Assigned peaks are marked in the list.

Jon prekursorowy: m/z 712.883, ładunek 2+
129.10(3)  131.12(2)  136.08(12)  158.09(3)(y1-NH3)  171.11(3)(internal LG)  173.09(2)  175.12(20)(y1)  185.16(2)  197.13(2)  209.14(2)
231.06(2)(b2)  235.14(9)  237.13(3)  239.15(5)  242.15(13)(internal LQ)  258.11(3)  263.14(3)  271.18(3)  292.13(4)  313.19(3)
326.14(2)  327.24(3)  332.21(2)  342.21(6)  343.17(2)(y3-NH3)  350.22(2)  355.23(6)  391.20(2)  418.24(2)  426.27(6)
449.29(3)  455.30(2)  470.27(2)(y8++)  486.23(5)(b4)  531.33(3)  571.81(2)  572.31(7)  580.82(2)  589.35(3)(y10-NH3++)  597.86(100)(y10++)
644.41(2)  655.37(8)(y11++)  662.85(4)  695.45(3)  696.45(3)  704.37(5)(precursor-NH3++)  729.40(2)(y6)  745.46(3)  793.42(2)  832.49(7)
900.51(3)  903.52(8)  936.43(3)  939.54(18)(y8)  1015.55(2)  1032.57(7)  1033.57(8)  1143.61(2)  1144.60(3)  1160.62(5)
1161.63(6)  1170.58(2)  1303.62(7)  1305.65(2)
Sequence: DN(+0.98)VRPLQQLGQR
Reliability: likely
Neutral mass: 1423.751 Da

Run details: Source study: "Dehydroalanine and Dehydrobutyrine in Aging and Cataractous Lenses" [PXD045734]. Organism of origin: Homo sapiens. The sample: material: lens fiber cells; extract: urea-insoluble fraction. Digestion was done with trypsin. How were the spectra acquired? On Q Exactive, using HCD.